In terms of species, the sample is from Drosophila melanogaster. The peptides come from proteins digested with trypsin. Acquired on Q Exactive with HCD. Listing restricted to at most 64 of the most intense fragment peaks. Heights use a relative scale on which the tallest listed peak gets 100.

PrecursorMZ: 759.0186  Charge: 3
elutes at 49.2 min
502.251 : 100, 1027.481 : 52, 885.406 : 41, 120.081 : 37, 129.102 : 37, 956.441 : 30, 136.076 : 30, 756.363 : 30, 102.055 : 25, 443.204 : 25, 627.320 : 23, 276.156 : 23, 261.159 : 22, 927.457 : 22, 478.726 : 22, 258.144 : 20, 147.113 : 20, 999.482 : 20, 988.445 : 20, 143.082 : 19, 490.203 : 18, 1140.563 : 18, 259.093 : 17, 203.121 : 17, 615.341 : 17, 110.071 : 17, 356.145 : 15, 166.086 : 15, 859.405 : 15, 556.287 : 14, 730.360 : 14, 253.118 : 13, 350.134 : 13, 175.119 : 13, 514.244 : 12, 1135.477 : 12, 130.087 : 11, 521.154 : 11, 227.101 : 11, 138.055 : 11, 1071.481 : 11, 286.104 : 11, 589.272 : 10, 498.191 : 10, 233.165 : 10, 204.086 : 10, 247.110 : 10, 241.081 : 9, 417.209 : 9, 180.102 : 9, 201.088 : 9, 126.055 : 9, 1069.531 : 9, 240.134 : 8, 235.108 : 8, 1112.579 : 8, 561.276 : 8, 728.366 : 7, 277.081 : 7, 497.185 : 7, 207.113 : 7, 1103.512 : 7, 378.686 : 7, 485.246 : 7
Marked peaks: 102.055: imm(E); 129.102: y1-H2O; 130.087: y1-NH3; 143.082: int. AA; 147.113: y1; 201.088: int. EA; 227.101: int. PE; 241.081: int. EE-H2O; 258.144: y2-H2O; 259.093: int. EE; 276.156: y2; 356.145: int. PEE; 378.686: b7^2; 443.204: b8^2; 478.726: b9^2; 485.246: b4; 502.251: y4; 514.244: b10^2; 521.154: int. M[Oxidation]EED; 556.287: b5; 615.341: y5; 627.320: b6; 728.366: a7; 730.360: y6; 756.363: b7; 859.405: y7; 885.406: b8; 956.441: b9; 988.445: y8; 999.482: a10; 1027.481: b10; 1071.481: y9-CH4SO; 1135.477: y9; 1140.563: b11
Top hit: RAQEAAEEAALM[Oxidation]EEDLPEEK - 99%
Mods: oxidation on M12
Chemical formula: C93H151N25O39S
Intensity explained: 65%
Protein: Probable ribosome biogenesis protein RLP24 (RpL24-like, Q9VGN9)
Residues: 145-164
Organism: Drosophila melanogaster
Neutral mass: 2274.034 Da
Residues the ladder does not order: R1-E4, P17-E18